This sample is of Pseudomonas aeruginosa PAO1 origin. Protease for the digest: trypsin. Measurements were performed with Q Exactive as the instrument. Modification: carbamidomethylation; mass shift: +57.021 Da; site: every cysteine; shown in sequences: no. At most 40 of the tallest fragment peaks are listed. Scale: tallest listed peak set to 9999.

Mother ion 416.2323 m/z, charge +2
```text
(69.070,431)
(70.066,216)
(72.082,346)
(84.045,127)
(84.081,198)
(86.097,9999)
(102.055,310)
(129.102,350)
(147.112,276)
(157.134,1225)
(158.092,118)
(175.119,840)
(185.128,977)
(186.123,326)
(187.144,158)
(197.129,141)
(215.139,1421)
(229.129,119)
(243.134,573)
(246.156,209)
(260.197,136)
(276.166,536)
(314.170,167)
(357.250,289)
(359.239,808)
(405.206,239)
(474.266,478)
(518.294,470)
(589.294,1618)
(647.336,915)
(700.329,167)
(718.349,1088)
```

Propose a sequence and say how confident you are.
{"IAELETR": "99%"}

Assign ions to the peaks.
175.119 [y1]; 276.166 [y2]; 405.206 [y3]; 518.294 [y4]; 647.336 [y5]; 185.128 [b2]; 314.170 [b3]; 158.092 [y1-NH3]; 157.134 [a2]; 215.139 [int(EL-CO)]; 243.134 [int(EL)]; 84.045 [immonium E-H2O]; 86.097 [immonium L/I]; 102.055 [immonium E]